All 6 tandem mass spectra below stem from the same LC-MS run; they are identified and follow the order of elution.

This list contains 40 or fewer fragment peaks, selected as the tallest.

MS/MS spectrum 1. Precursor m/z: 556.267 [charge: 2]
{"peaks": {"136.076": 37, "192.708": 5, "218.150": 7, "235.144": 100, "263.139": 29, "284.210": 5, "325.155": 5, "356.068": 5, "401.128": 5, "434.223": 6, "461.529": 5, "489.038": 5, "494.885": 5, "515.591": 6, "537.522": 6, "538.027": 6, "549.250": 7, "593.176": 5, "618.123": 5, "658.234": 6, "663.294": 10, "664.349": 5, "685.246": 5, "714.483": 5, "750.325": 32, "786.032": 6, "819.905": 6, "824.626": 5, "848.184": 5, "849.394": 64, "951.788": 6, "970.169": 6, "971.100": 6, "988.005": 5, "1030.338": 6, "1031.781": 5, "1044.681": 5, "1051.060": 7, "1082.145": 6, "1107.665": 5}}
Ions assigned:
a2: 235.144
y8: 849.394
immonium Y: 136.076
y7: 750.325
b2: 263.139
y6: 663.294
y2: 218.150
y5: 549.250
y4: 434.223
Top hit: YVVSNDTDAK
ID confidence: secure
Mods: none; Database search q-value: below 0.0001; Measured neutral mass: 1110.519 Da

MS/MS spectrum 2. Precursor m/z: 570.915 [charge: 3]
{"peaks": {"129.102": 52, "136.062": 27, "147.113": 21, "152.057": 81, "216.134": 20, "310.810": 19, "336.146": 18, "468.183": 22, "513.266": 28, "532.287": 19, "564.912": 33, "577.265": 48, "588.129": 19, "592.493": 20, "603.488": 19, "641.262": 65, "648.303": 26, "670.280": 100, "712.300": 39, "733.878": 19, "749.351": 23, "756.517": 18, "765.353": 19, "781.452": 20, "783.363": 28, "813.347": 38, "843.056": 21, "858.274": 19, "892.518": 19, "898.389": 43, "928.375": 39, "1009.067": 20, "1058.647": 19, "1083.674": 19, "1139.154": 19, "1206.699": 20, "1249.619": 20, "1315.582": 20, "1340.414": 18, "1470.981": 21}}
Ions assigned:
b7: 670.280
y5: 641.262
y1-18: 129.102
y5-64: 577.265
b9: 898.389
y8: 928.375
y6: 712.300
y7: 813.347
p-18^3+: 564.912
b8: 783.363
y6-64: 648.303
y7-64: 749.351
y1: 147.113
b8-18: 765.353
Top hit: TTHSGADLDTAM[Oxidation]EM[Oxidation]AK
ID confidence: probable
Mods: oxidation on M12 and oxidation on M14; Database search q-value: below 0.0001; Measured neutral mass: 1709.723 Da

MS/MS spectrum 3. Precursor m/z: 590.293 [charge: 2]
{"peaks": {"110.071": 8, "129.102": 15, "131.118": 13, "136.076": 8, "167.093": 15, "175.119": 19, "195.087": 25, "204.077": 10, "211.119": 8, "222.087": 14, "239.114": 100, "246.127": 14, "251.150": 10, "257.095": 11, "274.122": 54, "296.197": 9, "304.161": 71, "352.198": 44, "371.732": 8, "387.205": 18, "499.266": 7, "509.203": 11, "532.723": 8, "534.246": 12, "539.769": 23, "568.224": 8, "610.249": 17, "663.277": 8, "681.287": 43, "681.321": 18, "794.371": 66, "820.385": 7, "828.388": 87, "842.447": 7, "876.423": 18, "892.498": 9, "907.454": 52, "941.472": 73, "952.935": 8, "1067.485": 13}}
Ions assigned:
b2: 239.114
y6: 828.388
y7: 941.472
y2: 304.161
b3: 352.198
y8^2+: 539.769
y1: 175.119
b7: 876.423
y5: 681.321
HI internal: 251.150
immonium H: 110.071
immonium Y: 136.076
a2: 211.119
b4: 499.266
Top hit: THIFYVDER
ID confidence: secure
Mods: none; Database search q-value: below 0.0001; Measured neutral mass: 1178.571 Da

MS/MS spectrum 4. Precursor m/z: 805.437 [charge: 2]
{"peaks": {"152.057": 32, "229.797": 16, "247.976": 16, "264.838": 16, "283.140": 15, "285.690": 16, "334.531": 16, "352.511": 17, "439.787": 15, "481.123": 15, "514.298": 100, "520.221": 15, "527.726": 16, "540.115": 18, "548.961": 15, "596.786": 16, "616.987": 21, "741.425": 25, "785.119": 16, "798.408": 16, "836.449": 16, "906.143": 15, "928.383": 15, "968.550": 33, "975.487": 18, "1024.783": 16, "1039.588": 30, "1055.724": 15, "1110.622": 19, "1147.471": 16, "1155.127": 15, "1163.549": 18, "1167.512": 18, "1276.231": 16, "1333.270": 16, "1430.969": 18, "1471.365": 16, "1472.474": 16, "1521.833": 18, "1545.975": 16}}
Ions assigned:
y6: 514.298
y12: 968.550
y13: 1039.588
y9: 741.425
y14: 1110.622
b11: 798.408
Top hit: GAASAAAAAGVAGAVPGAAAK
ID confidence: probable
Mods: none; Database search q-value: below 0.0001; Measured neutral mass: 1608.859 Da

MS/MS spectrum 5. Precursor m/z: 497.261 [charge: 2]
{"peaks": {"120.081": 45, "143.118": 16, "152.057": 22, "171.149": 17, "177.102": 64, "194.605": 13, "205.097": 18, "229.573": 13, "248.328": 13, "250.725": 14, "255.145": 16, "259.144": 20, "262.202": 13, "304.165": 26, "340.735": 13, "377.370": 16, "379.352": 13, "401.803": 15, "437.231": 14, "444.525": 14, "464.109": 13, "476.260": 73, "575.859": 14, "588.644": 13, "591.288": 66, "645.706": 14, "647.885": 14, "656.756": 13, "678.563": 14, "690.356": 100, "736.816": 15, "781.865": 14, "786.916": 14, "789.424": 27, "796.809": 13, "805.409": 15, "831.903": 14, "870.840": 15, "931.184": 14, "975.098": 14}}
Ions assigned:
y6: 690.356
y4: 476.260
y5: 591.288
a2: 177.102
immonium F: 120.081
y7: 789.424
b3: 304.165
b2: 205.097
y2-17: 255.145
Top hit: GFVVDGFPR
ID confidence: secure
Mods: none; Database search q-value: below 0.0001; Measured neutral mass: 992.507 Da

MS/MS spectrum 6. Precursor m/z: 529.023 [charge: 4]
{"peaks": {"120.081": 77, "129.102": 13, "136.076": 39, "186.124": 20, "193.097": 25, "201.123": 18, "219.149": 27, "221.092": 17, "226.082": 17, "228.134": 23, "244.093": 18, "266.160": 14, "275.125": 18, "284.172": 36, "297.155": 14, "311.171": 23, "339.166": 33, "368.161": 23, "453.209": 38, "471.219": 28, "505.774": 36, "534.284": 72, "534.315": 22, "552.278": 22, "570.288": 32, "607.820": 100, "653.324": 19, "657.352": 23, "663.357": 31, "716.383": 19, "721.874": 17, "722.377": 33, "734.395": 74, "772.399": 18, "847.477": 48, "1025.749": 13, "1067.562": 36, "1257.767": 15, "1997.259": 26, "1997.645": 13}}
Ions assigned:
y10^2+: 607.820
immonium F: 120.081
y6: 734.395
y9^2+: 534.284
y7: 847.477
immonium Y: 136.076
b4-18: 453.209
y9: 1067.562
y2: 284.172
y8^2+: 505.774
b3-18: 339.166
b5: 570.288
y5: 663.357
b4: 471.219
GY-28 internal: 193.097
FGY internal: 368.161
y11^2+: 657.352
NI internal: 228.134
y4: 534.315
b5-18: 552.278
b6-18: 653.324
y6-18: 716.383
VT internal: 201.123
b2: 244.093
HH internal: 275.125
y13^2+: 772.399
GY internal: 221.092
y12^2+: 721.874
b2-18: 226.082
y2-18: 266.160
y1-18: 129.102
Top hit: ENINVTEVFGYLAELHHK
ID confidence: secure
Mods: none; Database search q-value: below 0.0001; Measured neutral mass: 2112.063 Da

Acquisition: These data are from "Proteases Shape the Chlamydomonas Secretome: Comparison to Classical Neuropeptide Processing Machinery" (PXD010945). The sample originates from Chlamydomonas reinhardtii. Experimental condition: material: soluble secretome of mating gametes; extract: SDS-PAGE gel slice, tryptic digest. The peptides result from digestion with trypsin. MS instrument: Orbitrap Fusion.